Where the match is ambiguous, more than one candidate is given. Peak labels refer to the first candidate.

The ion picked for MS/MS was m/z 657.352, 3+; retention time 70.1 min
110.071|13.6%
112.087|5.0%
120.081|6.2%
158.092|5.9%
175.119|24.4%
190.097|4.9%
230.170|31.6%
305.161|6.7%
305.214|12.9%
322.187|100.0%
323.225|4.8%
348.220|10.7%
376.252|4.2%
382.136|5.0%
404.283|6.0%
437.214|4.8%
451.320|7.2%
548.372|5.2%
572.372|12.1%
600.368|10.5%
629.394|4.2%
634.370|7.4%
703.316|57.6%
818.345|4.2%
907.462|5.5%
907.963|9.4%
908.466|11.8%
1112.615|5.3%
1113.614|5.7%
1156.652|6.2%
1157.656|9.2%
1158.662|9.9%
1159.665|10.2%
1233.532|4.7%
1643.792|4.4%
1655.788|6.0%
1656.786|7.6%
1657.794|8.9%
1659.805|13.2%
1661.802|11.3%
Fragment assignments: 175.119 is y1 | 322.187 is y2 | 437.214 is y3 | 703.316 is y5 | 818.345 is y6 | 1233.532 is y10 | 634.370 is b6²⁺ | 158.092 is y1-NH3 | 305.161 is y2-NH3 | 382.136 is int(DHE) | 110.071 is immonium H | 112.087 is immonium R-NH3 | 120.081 is immonium F | 305.214 is intact tag
Potential peptides:
1) [TMTpro]-K[TMTpro]NGLMDHEDFR 0.99
Chemical formula: C73[13C]14H138N20[15N]4O25S | Calculated monoisotopic mass: 1969.0337 Da | Explained intensity: 53% | Bond coverage: 6 of 10 | Protein match: Alpha-actinin-2 (ACTN2, P35609) | Species: Homo sapiens | Observed mass: 1969.034 Da | Order taken from the database: N2-M5, H7-E8

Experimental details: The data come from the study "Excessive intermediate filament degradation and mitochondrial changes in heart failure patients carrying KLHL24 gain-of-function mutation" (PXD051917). The sample under study is from Homo sapiens. Proteins were subjected to digestion with trypsin. For these measurements the instrument was Orbitrap Exploris 480 and fragmentation was done by HCD.